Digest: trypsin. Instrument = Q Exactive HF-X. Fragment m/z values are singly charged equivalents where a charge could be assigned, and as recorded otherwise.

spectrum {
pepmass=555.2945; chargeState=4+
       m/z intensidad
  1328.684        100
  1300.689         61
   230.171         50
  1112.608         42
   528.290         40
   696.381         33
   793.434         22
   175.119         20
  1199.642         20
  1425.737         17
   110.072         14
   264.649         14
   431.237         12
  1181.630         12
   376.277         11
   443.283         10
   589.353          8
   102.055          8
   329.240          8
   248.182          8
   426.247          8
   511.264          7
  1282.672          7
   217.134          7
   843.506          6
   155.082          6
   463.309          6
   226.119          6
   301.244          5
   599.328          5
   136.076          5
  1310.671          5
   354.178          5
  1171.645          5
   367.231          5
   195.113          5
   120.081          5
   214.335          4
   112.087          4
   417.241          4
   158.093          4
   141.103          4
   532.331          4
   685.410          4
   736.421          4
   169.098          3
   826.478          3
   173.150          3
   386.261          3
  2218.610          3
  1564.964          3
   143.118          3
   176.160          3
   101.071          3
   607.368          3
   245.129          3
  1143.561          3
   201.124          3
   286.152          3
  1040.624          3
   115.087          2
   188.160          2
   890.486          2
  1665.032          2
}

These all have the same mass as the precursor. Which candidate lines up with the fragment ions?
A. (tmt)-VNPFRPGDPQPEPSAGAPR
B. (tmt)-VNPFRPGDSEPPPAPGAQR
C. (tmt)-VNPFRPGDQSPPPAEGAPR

B, which is (tmt)-VNPFRPGDSEPPPAPGAQR. Number of matched b and y ions: 6 for A, 16 for B and 6 for C.

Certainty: 99%
Marked peaks:
175.119,y1
431.237,y4
528.290,y5
264.649,y5++
599.328,y6
696.381,y7
793.434,y8
890.486,y9
511.264,y15+++
329.240,b1
443.283,b2
843.506,b5
1112.608,b8
1199.642,b9
1328.684,b10
1425.737,b11
158.093,y1-NH3
286.152,y2-NH3
826.478,b5-NH3
1181.630,b9-H2O
1310.671,b10-H2O
301.244,a1
1171.645,a9
1300.689,a10
141.103,int(PA-CO)
155.082,int(PG)
169.098,int(PA)
195.113,int(PP)
217.134,int(PF-CO)
226.119,int(APG)
245.129,int(PF)
354.178,int(PGAQ)
101.071,immonium Q
102.055,immonium E
112.087,immonium R-NH3
120.081,immonium F
230.171,tag ion